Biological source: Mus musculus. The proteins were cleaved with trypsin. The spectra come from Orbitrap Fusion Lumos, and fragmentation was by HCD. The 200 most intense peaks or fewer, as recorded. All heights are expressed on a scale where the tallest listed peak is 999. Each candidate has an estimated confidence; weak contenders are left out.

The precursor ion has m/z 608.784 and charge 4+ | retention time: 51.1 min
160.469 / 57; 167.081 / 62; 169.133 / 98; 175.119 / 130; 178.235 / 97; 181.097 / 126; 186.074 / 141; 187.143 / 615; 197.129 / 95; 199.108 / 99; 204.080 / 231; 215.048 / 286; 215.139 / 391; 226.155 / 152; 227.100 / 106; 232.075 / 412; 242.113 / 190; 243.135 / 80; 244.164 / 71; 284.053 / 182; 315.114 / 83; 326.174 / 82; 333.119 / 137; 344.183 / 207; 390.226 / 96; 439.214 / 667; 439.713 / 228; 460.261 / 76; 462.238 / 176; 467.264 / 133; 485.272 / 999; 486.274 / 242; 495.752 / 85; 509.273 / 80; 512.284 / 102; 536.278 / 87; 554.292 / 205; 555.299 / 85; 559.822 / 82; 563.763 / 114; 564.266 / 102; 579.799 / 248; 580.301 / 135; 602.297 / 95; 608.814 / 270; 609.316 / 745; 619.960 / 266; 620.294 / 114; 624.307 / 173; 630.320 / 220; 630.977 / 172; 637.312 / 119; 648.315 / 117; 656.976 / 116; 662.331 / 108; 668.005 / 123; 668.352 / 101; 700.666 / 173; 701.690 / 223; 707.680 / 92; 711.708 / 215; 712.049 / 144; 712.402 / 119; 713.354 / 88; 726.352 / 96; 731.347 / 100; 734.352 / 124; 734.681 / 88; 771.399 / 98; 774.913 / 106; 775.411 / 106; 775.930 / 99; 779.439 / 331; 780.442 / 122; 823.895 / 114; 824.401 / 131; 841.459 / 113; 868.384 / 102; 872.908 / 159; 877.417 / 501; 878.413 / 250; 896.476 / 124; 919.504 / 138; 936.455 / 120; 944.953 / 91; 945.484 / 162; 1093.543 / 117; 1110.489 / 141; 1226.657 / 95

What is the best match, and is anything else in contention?
#1 AC(cam)TLELGPHQS(ph)PALPKS(ph)PPGSK | strong, 95%

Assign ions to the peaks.
187.14	int(TL-CO)
197.13	int(TL-H2O)
204.08	a2
215.14	int(TL)
226.16	int(PK)
232.08	b2
242.11	int(PGS)
243.14	y5²⁺
315.11	b3-H2O
333.12	b3
344.18	int(TLE)
390.23	y8-H3PO4²⁺
439.21	y8²⁺
439.71	y8²⁺ 13C
467.26	y5-H2O
485.27	y5
486.27	y5 13C
495.75	y9²⁺
554.29	y6-H3PO4
555.30	y6-H3PO4 13C
579.80	y11²⁺
580.30	y11²⁺ 13C
619.96	y17³⁺
620.29	y17³⁺ 13C
637.31	b12-H3PO4²⁺
700.67	y19³⁺
734.35	y20³⁺
734.68	y20³⁺ 13C
779.44	y8-H3PO4
780.44	y8-H3PO4 13C
823.90	y16-H3PO4²⁺
824.40	b8-H2O
872.91	y16²⁺
877.42	y8
878.41	y8 13C
944.95	y18-H3PO4²⁺